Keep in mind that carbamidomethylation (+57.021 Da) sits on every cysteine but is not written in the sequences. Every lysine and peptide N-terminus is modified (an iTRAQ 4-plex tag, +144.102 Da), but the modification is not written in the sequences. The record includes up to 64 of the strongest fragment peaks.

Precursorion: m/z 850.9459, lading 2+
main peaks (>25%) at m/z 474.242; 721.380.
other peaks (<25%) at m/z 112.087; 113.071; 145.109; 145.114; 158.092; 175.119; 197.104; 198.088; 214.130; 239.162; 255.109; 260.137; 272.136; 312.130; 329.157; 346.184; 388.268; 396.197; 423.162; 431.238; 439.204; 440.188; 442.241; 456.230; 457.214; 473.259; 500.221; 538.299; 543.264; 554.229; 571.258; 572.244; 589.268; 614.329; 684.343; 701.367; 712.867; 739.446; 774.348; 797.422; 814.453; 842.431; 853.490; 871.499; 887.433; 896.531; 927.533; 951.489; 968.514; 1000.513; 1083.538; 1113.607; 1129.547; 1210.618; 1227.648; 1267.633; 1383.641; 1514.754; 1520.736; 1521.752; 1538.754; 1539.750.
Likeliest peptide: N[Deamidated]GRVEIIANDQGNR, probability 99%
Error: +2.9 ppm
Intensity explained: 72%
Backbone bonds with an ion: 9 of 13
Taxon: Mus musculus
Precursor neutral mass: 1699.877 Da
Stretches of unproven order: G2-R3, V4-E5, A8-N9, G12-N13
Peak labels: 175.119 is y1 | 346.184 is y3 | 474.242 is y4 | 589.268 is y5 | 774.348 is y7 | 887.433 is y8 | 1000.513 is y9 | 721.380 is y13 2+ | 260.137 is b1 | 473.259 is b3 | 701.367 is b5 | 814.453 is b6 | 927.533 is b7 | 1227.648 is b10 | 614.329 is b10 2+ | 158.092 is y1-NH3 | 272.136 is y2-NH3 | 329.157 is y3-NH3 | 457.214 is y4-NH3 | 571.258 is y5-H2O | 572.244 is y5-NH3 | 712.867 is y13-NH3 2+ | 456.230 is b3-NH3 | 684.343 is b5-NH3 | 797.422 is b6-NH3 | 1210.618 is b10-NH3 | 842.431 is p-NH3 2+ | 214.130 is internal-GR | 442.241 is internal-GRVE | 112.087 is immonium R-NH3 | 145.109 is cleaved tag

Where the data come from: The sample was obtained from Mus musculus. Sample details: material: primary astrocytes; extract: singly phosphorylated peptides; fraction: 2. Digestion was done with trypsin. Acquired on Q Exactive.